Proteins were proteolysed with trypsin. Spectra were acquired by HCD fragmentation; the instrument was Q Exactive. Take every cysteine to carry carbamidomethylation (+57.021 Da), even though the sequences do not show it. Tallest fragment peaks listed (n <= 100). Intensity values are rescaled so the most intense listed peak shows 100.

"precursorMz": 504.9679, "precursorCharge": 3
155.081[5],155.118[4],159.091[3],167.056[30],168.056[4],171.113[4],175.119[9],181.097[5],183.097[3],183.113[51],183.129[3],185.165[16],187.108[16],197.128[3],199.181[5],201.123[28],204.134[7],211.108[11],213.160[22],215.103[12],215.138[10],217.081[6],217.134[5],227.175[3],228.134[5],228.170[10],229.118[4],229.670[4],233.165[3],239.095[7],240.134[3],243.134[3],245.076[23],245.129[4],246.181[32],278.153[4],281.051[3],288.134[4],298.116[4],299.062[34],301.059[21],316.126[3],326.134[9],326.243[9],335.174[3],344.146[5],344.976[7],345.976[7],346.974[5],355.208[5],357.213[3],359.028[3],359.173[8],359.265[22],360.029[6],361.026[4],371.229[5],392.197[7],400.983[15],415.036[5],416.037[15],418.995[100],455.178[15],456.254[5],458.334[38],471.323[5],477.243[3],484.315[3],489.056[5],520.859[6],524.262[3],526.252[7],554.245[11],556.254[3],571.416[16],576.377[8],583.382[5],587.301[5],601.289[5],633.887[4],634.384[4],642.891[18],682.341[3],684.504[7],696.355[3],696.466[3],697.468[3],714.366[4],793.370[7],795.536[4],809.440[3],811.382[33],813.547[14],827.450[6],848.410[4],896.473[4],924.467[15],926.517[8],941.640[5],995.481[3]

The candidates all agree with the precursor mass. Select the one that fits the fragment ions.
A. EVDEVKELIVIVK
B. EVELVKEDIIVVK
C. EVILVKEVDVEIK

Answer: A

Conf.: 99%
Marked peaks:
ion	m/z
a2	201.123
b2-18	211.108
y2-18	228.170
b2	229.118
y4^2	229.670
y2	246.181
b3-18	326.134
internal-LIV	326.243
b3	344.146
internal-EVK	357.213
y3	359.265
internal-KEL	371.229
b4-18	455.178
y4	458.334
y8^2	471.323
internal-KELI	484.315
y9^2	520.859
b5-18	554.245
y5	571.416
y10-18^2	576.377
y11-18^2	633.887
y11-17^2	634.384
y11^2	642.891
b6-18	682.341
y6	684.504
y7-18	795.536
b7-18	811.382
y7	813.547
b8-18	924.467
y8	941.640